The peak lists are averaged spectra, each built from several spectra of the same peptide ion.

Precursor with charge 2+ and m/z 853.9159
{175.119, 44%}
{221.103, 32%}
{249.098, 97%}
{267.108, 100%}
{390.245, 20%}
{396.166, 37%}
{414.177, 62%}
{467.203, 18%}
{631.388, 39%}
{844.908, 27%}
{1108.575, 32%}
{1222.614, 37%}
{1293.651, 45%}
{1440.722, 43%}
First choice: EHFANGGTFDQISKR
Confidence: 99%
Modifications: none; Elemental formula: C74H111N23O24; Intensity explained: 95%; Bonds covered: 7 of 14; From protein: Sulfate-binding protein (sbp, P0AG78); Organism: Escherichia coli; Residues the ladder does not order: E1-H2, G6-D10, Q11-I12, S13-K14
Peak annotations:
y1 175.119
b2-H2O 249.098
b2 267.108
y3 390.245
b3-H2O 396.166
b3 414.177
b4-H2O 467.203
y5 631.388
precursor-H2O++ 844.908
y10 1108.575
y11 1222.614
y12 1293.651
y13 1440.722

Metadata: The analysed material came from Escherichia coli. Fragmented by HCD.